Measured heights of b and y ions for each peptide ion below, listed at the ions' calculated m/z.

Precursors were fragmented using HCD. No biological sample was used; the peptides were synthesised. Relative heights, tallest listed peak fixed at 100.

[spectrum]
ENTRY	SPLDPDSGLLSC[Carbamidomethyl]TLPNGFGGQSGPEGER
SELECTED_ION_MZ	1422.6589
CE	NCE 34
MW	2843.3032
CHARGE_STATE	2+
175.119 Th, 26.0 <y(1)>
413.203 Th, 29.7 <b(4)>
973.433 Th, 32.5 <y(10)>
1388.619 Th, 100.0 <y(14)>

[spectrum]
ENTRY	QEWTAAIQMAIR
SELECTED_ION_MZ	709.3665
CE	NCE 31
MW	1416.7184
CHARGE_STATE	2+
175.119 Th, 100.0 <y(1)>
258.108 Th, 37.7 <b(2)>
288.203 Th, 23.0 <y(2)>
359.240 Th, 10.1 <y(3)>
401.734 Th, 0.4 <y(7)++>
444.188 Th, 8.3 <b(3)>
490.281 Th, 13.6 <y(4)>
545.235 Th, 6.8 <b(4)>
618.339 Th, 47.2 <y(5)>
645.337 Th, 0.6 <y(11)++>
687.310 Th, 7.8 <b(6)>
731.423 Th, 17.8 <y(6)>
800.394 Th, 5.2 <b(7)>
802.460 Th, 37.1 <y(7)>
873.497 Th, 34.8 <y(8)>
928.452 Th, 7.7 <b(8)>
974.545 Th, 62.1 <y(9)>
1160.625 Th, 29.5 <y(10)>

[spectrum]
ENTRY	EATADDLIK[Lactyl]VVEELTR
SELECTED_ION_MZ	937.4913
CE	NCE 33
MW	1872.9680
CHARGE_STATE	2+
175.119 Th, 9.9 <y(1)>
201.087 Th, 9.9 <b(2)>
276.167 Th, 8.9 <y(2)>
302.135 Th, 7.9 <b(3)>
373.172 Th, 1.3 <b(4)>
389.251 Th, 11.2 <y(3)>
488.199 Th, 2.6 <b(5)>
518.293 Th, 17.2 <y(4)>
603.226 Th, 6.5 <b(6)>
647.336 Th, 26.1 <y(5)>
716.310 Th, 7.6 <b(7)>
746.404 Th, 40.3 <y(6)>
829.394 Th, 2.5 <b(8)>
845.473 Th, 54.8 <y(7)>
1029.510 Th, 0.9 <b(9)>
1045.589 Th, 100.0 <y(8)>
1128.578 Th, 0.9 <b(10)>
1158.673 Th, 55.3 <y(9)>
1271.757 Th, 17.7 <y(10)>
1386.784 Th, 18.7 <y(11)>
1501.811 Th, 22.6 <y(12)>
1572.848 Th, 12.3 <y(13)>
1673.896 Th, 2.7 <y(14)>

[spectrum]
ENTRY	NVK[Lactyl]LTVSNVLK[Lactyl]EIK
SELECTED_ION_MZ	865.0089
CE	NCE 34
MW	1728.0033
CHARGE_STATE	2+
147.113 Th, 21.9 <y(1)>
214.119 Th, 20.2 <b(2)>
260.197 Th, 10.8 <y(2)>
389.239 Th, 9.0 <y(3)>
414.235 Th, 100.0 <b(3)>
527.319 Th, 11.3 <b(4)>
589.356 Th, 34.3 <y(4)>
628.366 Th, 6.5 <b(5)>
702.440 Th, 23.0 <y(5)>
801.508 Th, 8.8 <y(6)>
814.467 Th, 6.0 <b(7)>
915.551 Th, 17.0 <y(7)>
1002.583 Th, 56.8 <y(8)>
1101.651 Th, 31.7 <y(9)>
1202.699 Th, 94.5 <y(10)>
1315.783 Th, 58.1 <y(11)>
1515.899 Th, 18.7 <y(12)>

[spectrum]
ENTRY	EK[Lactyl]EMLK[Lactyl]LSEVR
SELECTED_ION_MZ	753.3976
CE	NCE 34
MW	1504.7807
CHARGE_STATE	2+
175.119 Th, 100.0 <y(1)>
274.187 Th, 29.2 <y(2)>
302.177 Th, 6.6 <y(5)++>
330.166 Th, 27.5 <b(2)>
459.209 Th, 37.2 <b(3)>
490.262 Th, 38.5 <y(4)>
603.346 Th, 38.0 <y(5)>
703.333 Th, 10.0 <b(5)>
803.462 Th, 56.1 <y(6)>
916.546 Th, 46.6 <y(7)>
1016.533 Th, 36.2 <b(7)>
1047.587 Th, 43.6 <y(8)>
1176.629 Th, 63.1 <y(9)>

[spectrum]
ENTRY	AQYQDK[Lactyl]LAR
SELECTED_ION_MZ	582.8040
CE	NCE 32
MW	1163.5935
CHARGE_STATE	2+
175.119 Th, 35.8 <y(1)>
200.103 Th, 100.0 <b(2)>
246.156 Th, 22.5 <y(2)>
359.240 Th, 16.0 <y(3)>
363.166 Th, 8.1 <b(3)>
401.725 Th, 0.3 <y(6)++>
483.256 Th, 8.0 <y(7)++>
491.225 Th, 8.5 <b(4)>
606.252 Th, 1.2 <b(5)>
674.383 Th, 33.5 <y(5)>
802.442 Th, 22.4 <y(6)>
965.505 Th, 38.0 <y(7)>
1093.564 Th, 6.2 <y(8)>

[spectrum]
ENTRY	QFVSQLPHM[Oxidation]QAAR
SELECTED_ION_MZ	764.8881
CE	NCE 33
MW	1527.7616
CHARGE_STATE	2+
175.119 Th, 36.0 <y(1)>
276.134 Th, 32.3 <b(2)>
365.177 Th, 5.7 <y(6)++>
375.203 Th, 35.6 <b(3)>
413.703 Th, 18.3 <y(7)++>
462.235 Th, 52.1 <b(4)>
590.293 Th, 35.8 <b(5)>
729.346 Th, 7.3 <y(6)>
800.430 Th, 7.0 <b(7)>
826.399 Th, 100.0 <y(7)>
939.483 Th, 18.8 <y(8)>
1154.573 Th, 35.1 <y(10)>
1253.642 Th, 19.1 <y(11)>

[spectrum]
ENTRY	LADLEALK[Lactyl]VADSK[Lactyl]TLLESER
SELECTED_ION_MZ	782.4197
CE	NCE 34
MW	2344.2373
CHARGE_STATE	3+
175.119 Th, 58.3 <y(1)>
185.128 Th, 26.4 <b(2)>
300.155 Th, 53.8 <b(3)>
304.162 Th, 12.0 <y(2)>
391.194 Th, 54.1 <y(3)>
520.236 Th, 67.9 <y(4)>
542.282 Th, 22.3 <b(5)>
613.319 Th, 25.8 <b(6)>
633.320 Th, 87.4 <y(5)>
726.403 Th, 21.6 <b(7)>
746.404 Th, 43.4 <y(6)>
847.452 Th, 100.0 <y(7)>
926.519 Th, 19.5 <b(8)>
1025.588 Th, 11.1 <b(9)>
1047.568 Th, 14.8 <y(8)>
1134.600 Th, 34.0 <y(9)>
1249.627 Th, 33.8 <y(10)>
1320.664 Th, 43.0 <y(11)>
1419.733 Th, 16.1 <y(12)>

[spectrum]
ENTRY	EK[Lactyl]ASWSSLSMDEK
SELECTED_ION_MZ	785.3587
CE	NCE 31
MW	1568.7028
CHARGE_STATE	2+
147.113 Th, 30.2 <y(1)>
276.155 Th, 32.5 <y(2)>
330.166 Th, 73.5 <b(2)>
391.182 Th, 38.0 <y(3)>
401.203 Th, 33.9 <b(3)>
405.189 Th, 3.9 <y(7)++>
481.235 Th, 2.5 <b(8)++>
488.235 Th, 8.9 <b(4)>
522.223 Th, 27.7 <y(4)>
524.751 Th, 0.8 <b(9)++>
541.745 Th, 0.9 <y(9)++>
585.261 Th, 1.5 <y(10)++>
590.271 Th, 4.2 <b(10)++>
609.255 Th, 78.3 <y(5)>
674.314 Th, 2.0 <b(5)>
722.339 Th, 32.1 <y(6)>
809.371 Th, 48.7 <y(7)>
896.403 Th, 100.0 <y(8)>
1082.482 Th, 50.1 <y(9)>
1169.514 Th, 58.8 <y(10)>
1240.551 Th, 69.4 <y(11)>

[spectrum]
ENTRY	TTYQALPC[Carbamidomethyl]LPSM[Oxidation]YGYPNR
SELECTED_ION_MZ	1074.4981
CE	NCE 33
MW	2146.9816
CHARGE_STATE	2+
175.119 Th, 42.3 <y(1)>
203.103 Th, 12.9 <b(2)>
386.215 Th, 61.1 <y(3)>
494.225 Th, 14.4 <b(4)>
549.278 Th, 9.4 <y(4)>
565.262 Th, 55.2 <b(5)>
606.299 Th, 15.6 <y(5)>
678.346 Th, 11.5 <b(6)>
769.363 Th, 10.3 <y(6)>
1100.483 Th, 100.0 <y(9)>

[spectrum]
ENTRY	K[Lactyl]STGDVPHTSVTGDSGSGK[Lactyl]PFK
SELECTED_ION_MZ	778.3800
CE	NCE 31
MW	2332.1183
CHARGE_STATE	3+
147.113 Th, 56.9 <y(1)>
288.155 Th, 85.4 <b(2)>
294.181 Th, 9.8 <y(2)>
389.203 Th, 38.8 <b(3)>
391.234 Th, 100.0 <y(3)>
447.719 Th, 22.7 <b(8)++>
498.243 Th, 8.1 <b(9)++>
526.256 Th, 13.1 <y(10)++>
561.251 Th, 7.5 <b(5)>
576.780 Th, 7.6 <y(11)++>
641.817 Th, 25.8 <b(12)++>
648.372 Th, 9.5 <y(5)>
660.320 Th, 34.2 <b(6)>
670.328 Th, 2.7 <b(13)++>
735.404 Th, 11.3 <y(6)>
788.884 Th, 5.6 <y(15)++>
837.410 Th, 58.3 <y(16)++>
879.457 Th, 40.8 <y(8)>
886.944 Th, 9.7 <y(17)++>
894.432 Th, 2.8 <b(8)>
971.953 Th, 3.1 <b(19)++>
994.484 Th, 5.6 <y(9)>
1023.492 Th, 18.9 <y(20)++>
1051.505 Th, 29.2 <y(10)>
1067.008 Th, 36.5 <y(21)++>
1082.511 Th, 2.7 <b(10)>
1152.553 Th, 62.0 <y(11)>
1251.622 Th, 12.7 <y(12)>
1338.654 Th, 24.8 <y(13)>
1339.649 Th, 2.8 <b(13)>
1439.701 Th, 19.0 <y(14)>
1576.760 Th, 12.2 <y(15)>
1673.813 Th, 2.6 <y(16)>

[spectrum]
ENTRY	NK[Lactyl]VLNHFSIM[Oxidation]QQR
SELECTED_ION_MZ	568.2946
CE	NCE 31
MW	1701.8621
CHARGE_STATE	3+
175.119 Th, 30.6 <y(1)>
289.639 Th, 2.8 <y(4)++>
303.178 Th, 3.8 <y(2)>
315.166 Th, 100.0 <b(2)>
346.181 Th, 4.3 <y(5)++>
389.714 Th, 18.0 <b(6)++>
414.235 Th, 19.0 <b(3)>
431.236 Th, 15.9 <y(3)>
463.248 Th, 4.3 <b(7)++>
506.764 Th, 3.6 <b(8)++>
527.319 Th, 4.1 <b(4)>
531.761 Th, 17.9 <y(8)++>
578.271 Th, 18.5 <y(4)>
588.783 Th, 26.4 <y(9)++>
641.362 Th, 3.5 <b(5)>
645.325 Th, 34.8 <y(10)++>
691.356 Th, 11.7 <y(5)>
694.859 Th, 54.9 <y(11)++>
778.388 Th, 56.2 <y(6)>
794.917 Th, 5.5 <y(12)++>
925.456 Th, 38.4 <y(7)>
1062.515 Th, 5.6 <y(8)>
1176.558 Th, 2.5 <y(9)>
1272.641 Th, 0.9 <b(10)>

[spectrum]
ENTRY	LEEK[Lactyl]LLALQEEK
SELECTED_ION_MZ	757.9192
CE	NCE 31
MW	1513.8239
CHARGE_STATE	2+
147.113 Th, 87.7 <y(1)>
243.134 Th, 84.7 <b(2)>
276.155 Th, 17.9 <y(2)>
359.193 Th, 7.7 <y(6)++>
372.177 Th, 41.7 <b(3)>
399.734 Th, 0.6 <b(6)++>
405.198 Th, 25.8 <y(3)>
472.277 Th, 15.1 <y(8)++>
533.257 Th, 24.2 <y(4)>
572.293 Th, 46.7 <b(4)>
646.341 Th, 64.5 <y(5)>
685.377 Th, 11.6 <b(5)>
701.377 Th, 27.8 <y(11)++>
717.378 Th, 83.0 <y(6)>
798.461 Th, 7.2 <b(6)>
830.462 Th, 100.0 <y(7)>
869.498 Th, 10.4 <b(7)>
943.546 Th, 79.0 <y(8)>
982.582 Th, 4.3 <b(8)>
1143.662 Th, 27.1 <y(9)>
1272.705 Th, 24.4 <y(10)>
1401.747 Th, 2.8 <y(11)>

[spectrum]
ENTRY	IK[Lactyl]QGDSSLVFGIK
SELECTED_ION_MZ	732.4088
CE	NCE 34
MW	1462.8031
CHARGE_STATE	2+
147.113 Th, 77.3 <y(1)>
260.197 Th, 57.5 <y(2)>
314.207 Th, 68.6 <b(2)>
317.218 Th, 20.7 <y(3)>
351.177 Th, 100.0 <b(6)++>
451.235 Th, 20.3 <b(8)++>
464.287 Th, 37.7 <y(4)>
563.355 Th, 16.3 <y(5)>
788.378 Th, 17.4 <b(7)>
850.503 Th, 24.0 <y(8)>
1022.552 Th, 57.5 <y(10)>
1150.610 Th, 45.2 <y(11)>